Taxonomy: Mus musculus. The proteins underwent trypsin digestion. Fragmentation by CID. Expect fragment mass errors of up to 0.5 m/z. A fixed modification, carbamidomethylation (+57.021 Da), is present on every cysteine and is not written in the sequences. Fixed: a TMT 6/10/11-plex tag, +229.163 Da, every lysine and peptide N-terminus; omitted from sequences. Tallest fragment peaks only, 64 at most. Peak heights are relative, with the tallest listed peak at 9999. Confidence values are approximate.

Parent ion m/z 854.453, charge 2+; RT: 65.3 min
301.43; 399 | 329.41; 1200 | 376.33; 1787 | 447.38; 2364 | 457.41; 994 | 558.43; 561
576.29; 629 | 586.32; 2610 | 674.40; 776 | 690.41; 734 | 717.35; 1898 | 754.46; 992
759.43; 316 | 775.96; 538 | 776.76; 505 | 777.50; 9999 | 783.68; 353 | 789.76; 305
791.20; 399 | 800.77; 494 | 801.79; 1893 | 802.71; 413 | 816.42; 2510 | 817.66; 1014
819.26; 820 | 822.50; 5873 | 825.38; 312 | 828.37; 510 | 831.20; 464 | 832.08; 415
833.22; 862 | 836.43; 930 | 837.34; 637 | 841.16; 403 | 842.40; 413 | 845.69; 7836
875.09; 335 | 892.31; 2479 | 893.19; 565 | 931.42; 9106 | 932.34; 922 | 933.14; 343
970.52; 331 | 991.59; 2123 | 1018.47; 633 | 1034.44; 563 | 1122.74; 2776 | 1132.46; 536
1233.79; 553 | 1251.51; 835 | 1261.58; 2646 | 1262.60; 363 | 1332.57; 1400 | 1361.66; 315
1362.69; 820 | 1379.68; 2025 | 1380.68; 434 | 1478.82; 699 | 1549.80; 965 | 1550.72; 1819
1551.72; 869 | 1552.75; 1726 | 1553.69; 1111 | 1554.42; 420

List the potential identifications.
VQEMVDSNEAK [very strong, 99%]

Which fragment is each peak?
301.43 [a1+], 329.41 [b1+], 376.33 [y1+], 447.38 [y2+], 457.41 [b2+], 576.29 [y3+], 586.32 [b3+], 690.41 [y4+], 717.35 [b4+], 759.43 [y5-H2O+], 777.50 [y5+], 816.42 [b5+], 845.69 [p-H2O++], 892.31 [y6+], 893.19 [y6+ 13C], 931.42 [b6+], 932.34 [b6+ 13C], 991.59 [y7+], 1018.47 [b7+], 1122.74 [y8+], 1132.46 [b8+], 1251.51 [y9+], 1261.58 [b9+], 1262.60 [b9+ 13C], 1332.57 [b10+], 1361.66 [y10-H2O+], 1362.69 [y10-NH3+], 1379.68 [y10+], 1380.68 [y10+ 13C]

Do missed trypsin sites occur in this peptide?
None present.